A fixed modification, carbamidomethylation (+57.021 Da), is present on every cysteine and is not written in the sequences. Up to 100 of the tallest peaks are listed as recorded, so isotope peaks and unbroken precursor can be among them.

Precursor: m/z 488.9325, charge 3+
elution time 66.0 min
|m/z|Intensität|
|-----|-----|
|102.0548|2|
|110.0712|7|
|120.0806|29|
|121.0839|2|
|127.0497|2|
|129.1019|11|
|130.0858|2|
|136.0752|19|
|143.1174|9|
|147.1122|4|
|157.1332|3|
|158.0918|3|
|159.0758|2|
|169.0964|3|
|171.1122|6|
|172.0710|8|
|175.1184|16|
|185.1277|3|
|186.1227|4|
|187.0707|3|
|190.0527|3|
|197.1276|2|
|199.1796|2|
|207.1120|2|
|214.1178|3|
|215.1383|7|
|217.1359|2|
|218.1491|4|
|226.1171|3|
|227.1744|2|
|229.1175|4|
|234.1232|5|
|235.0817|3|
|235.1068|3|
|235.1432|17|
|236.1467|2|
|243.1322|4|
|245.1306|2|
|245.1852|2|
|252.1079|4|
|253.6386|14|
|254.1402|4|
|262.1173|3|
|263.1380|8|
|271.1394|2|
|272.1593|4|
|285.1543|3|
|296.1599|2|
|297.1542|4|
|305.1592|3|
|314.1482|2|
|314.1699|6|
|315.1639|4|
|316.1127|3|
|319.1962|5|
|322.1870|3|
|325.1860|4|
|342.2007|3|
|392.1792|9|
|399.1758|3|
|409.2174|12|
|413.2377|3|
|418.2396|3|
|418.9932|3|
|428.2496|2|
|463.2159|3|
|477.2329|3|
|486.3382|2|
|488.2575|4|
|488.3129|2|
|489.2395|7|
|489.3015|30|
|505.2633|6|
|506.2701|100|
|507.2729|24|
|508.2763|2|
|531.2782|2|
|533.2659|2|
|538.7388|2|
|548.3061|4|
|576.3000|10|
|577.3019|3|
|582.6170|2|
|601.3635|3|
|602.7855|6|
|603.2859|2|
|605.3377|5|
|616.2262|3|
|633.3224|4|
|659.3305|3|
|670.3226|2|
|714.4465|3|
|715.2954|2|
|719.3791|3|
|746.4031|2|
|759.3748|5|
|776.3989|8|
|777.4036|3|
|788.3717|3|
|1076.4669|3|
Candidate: YVELAIGNVPSFR
Est. probability: 99%
Alternatives: none close
Modified residues: none; Molecular formula: C68H105N17O19; Monoisotopic mass: 1463.7773 Da; Mass error: -1.1 ppm; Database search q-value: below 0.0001; Protein: Sodium/potassium-transporting ATPase subunit alpha (LOC116297980, A0A6P8IAD9); Residues the ladder does not order: Y1-V2
Assignments: y1 = 175.12 | y2 = 322.19 | y3 = 409.22 | y4 = 506.27 | y4(2+) = 253.64 | y5 = 605.34 | y6 = 719.38 | y7 = 776.40 | b2 = 263.14 | b3 = 392.18 | b4 = 505.26 | b5 = 576.30 | b7 = 746.40 | y1-NH3 = 158.09 | y2-NH3 = 305.16 | y4-H2O = 488.26 | y7-NH3 = 759.37 | b2-H2O = 245.13 | a2 = 235.14 | a5 = 548.31 | int. IG-CO = 143.12 | int. LA-CO = 157.13 | int. IG = 171.11 | int. GN = 172.07 | int. LA = 185.13 | int. VP = 197.13 | int. SF-CO = 207.11 | int. EL-CO = 215.14 | int. VE = 229.12 | int. SF = 235.11 | int. EL = 243.13 | int. GNV = 271.14 | int. IGN = 285.15 | int. ELA-H2O = 296.16 | int. ELA = 314.17 | int. VEL = 342.20 | int. VELA = 413.24 | immonium E = 102.05 | immonium F = 120.08 | immonium Y = 136.08 | immonium F iso1 = 121.08 | a2 iso1 = 236.15 | y4(2+) iso1 = 254.14 | y4 iso1 = 507.27 | y4 iso2 = 508.28 | b5 iso1 = 577.30 | y7 iso1 = 777.40
Looks chimeric with: VNTLVAVADELIKENYHDKDR, 5+, precursor 489.26. Ions: b2 = 214.12 | b3 = 315.16 | y3 = 418.24 | b4 = 428.25 | y4 = 533.27 | y5 = 670.32 | y8 = 1076.47

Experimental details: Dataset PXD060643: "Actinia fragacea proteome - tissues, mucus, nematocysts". Sample from Actinia fragacea. Sample details: material: nematocysts; extract: SDT buffer protein extract, trypsin digest. Proteolysis: trypsin. Mass spectrometer: Q Exactive HF.